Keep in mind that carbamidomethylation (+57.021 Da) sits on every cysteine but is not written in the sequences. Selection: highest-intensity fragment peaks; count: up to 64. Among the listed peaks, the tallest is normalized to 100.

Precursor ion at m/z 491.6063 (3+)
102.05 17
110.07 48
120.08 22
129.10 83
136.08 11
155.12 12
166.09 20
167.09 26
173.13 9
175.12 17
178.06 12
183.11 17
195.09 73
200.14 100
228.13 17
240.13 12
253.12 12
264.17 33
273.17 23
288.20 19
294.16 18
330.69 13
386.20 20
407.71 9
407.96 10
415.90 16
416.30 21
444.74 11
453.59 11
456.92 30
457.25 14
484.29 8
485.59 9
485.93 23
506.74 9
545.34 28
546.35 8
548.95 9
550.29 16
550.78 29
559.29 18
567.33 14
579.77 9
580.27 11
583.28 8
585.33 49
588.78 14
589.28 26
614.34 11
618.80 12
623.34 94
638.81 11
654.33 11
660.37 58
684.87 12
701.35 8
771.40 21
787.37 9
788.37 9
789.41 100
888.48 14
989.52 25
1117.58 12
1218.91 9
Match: NIKQTVEDEKLR - 0.99
Theoretical neutral mass: 1471.7995 Da; Error: -1.6 ppm; Backbone bonds with an ion: 11 of 11; Measured neutral mass: 1471.797 Da
What each peak is: 102.05: immonium E, 175.12: y1, 200.14: a2, 228.13: b2, 264.17: y4-H2O++, 273.17: y4++, 288.20: y2, 330.69: y5++, 386.20: y6-H2O++, 415.90: y10+++, 416.30: y3, 444.74: y7++, 453.59: y11+++, 484.29: b4, 485.93: precursor-NH3+++, 545.34: y4, 550.29: y9-H2O++, 550.78: y9-NH3++, 559.29: y9++, 585.33: b5, 614.34: y10-H2O++, 623.34: y10++, 660.37: y5, 771.40: y6-H2O, 789.41: y6, 888.48: y7, 989.52: y8, 1117.58: y9

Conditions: The sample was prepared from Homo sapiens. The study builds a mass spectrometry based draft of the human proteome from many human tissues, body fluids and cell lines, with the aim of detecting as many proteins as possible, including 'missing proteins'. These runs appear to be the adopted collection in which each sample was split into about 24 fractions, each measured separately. Ions fragmented via HCD.